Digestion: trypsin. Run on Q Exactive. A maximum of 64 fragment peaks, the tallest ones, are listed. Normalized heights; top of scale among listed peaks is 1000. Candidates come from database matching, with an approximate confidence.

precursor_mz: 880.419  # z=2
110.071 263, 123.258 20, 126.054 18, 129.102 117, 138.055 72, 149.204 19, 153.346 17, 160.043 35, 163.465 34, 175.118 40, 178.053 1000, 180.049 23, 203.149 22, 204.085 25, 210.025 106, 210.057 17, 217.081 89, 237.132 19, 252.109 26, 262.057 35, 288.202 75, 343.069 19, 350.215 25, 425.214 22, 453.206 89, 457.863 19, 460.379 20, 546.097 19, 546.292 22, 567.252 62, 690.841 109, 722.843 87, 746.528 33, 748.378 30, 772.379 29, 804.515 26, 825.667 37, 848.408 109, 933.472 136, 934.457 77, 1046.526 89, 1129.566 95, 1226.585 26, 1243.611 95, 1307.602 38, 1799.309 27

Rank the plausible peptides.
SEVHNM[Oxidation]LGQTTEELR (confidence 99%)

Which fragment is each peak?
- Imm-H, 110.071
- y1, 175.118
- b2, 217.081
- y2, 288.202
- a4, 425.214
- b4, 453.206
- y4, 546.292
- b5, 567.252
- y12-CH4SO++, 690.841
- y12++, 722.843
- y6, 748.378
- y13++, 772.379
- y8, 933.472
- y11, 1307.602

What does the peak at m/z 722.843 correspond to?
The ion y12++ gives the peak at m/z 722.843; it corresponds to the last 12 residues (HNMLGQTTEELR), charge 2+.

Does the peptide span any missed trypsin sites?
No missed cleavages.

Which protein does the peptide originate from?
Apolipoprotein E (APOE, P18650), residues 137 to 151; the same sequence is also encoded elsewhere (other genes: 2).